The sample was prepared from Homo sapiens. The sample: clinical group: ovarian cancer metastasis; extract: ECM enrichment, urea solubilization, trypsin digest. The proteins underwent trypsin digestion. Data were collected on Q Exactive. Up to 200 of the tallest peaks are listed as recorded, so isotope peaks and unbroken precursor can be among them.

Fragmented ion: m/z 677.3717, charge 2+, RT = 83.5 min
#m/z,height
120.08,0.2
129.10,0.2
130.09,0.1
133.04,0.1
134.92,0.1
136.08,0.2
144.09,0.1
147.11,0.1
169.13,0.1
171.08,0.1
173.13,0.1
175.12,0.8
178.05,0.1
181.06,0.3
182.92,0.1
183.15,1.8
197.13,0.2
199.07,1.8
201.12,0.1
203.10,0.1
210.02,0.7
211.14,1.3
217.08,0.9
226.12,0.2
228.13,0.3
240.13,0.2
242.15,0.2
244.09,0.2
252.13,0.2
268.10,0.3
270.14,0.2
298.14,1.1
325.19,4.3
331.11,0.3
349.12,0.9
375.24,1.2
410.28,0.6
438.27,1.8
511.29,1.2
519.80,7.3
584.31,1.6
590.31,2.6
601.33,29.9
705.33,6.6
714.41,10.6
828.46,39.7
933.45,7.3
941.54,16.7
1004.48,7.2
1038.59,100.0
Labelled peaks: int. VP-CO 169.13, int. SL-CO 173.13, y1 175.12, int. PL-CO 183.15, int. VP 197.13, b2-H2O 199.07, int. SL 201.12, int. PL 211.14, b2 217.08, int. LN 228.13, b3-H2O 298.14, int. PLN 325.19, y3 375.24, int. PLNL 438.27, y9-NH3^2+ 511.29, y9^2+ 519.80, y5-NH3 584.31, y5 601.33, y6 714.41, y7 828.46, y8 941.54, y9 1038.59
Top candidate: ESVPLNLPESLR (prob. 99%)
PTMs: none | Formula: C59H100N16O20 | Mass error: -0.8 ppm | Backbone bonds with an ion: 8 of 11 | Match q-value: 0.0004 | Protein: Mimecan (OGN, P20774) | Residues: 226-237 | Protein's organism: Homo sapiens | Observed mass: 1352.729 Da | Termini: one end was not made by the enzyme | Stretches of unproven order: E1-S2, P8-E9, S10-L11